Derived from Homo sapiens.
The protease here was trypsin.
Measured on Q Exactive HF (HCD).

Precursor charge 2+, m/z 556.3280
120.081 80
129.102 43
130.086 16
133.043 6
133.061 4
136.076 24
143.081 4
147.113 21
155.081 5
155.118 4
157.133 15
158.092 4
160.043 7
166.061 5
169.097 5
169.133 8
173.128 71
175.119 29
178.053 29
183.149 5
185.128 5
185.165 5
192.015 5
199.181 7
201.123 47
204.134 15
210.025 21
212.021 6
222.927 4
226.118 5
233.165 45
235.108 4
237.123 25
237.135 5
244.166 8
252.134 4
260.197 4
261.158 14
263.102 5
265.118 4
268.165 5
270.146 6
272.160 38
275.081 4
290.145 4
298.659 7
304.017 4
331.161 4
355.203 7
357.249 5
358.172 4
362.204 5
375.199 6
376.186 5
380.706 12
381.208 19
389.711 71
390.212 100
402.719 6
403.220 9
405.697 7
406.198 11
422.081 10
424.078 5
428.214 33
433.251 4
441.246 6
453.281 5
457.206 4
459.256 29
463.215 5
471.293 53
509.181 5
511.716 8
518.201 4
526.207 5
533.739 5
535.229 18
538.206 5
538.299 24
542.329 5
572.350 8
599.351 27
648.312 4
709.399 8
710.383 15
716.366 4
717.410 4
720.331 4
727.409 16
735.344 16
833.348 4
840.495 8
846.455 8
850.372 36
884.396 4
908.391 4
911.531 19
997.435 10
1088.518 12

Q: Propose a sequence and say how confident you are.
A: TVAIQGAPGIGK
Est. probability: 99%
Could also be: none found

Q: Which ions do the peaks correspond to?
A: y1-H2O 129.10, y1-NH3 130.09, y1 147.11, a2 173.13, b2 201.12, y2 204.13, internal GAP 226.12, a3 244.17, internal PGI 268.17, b3 272.16, y5 471.29, y6 542.33, y7 599.35, y8-NH3 710.38, y8 727.41, y9 840.50, y10 911.53

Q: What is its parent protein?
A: NACHT, LRR and PYD domains-containing protein 8 (NLRP8, Q86W28), residues 205 to 216.

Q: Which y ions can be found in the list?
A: y1, y2, y5, y6, y7, y8, y9 and y10.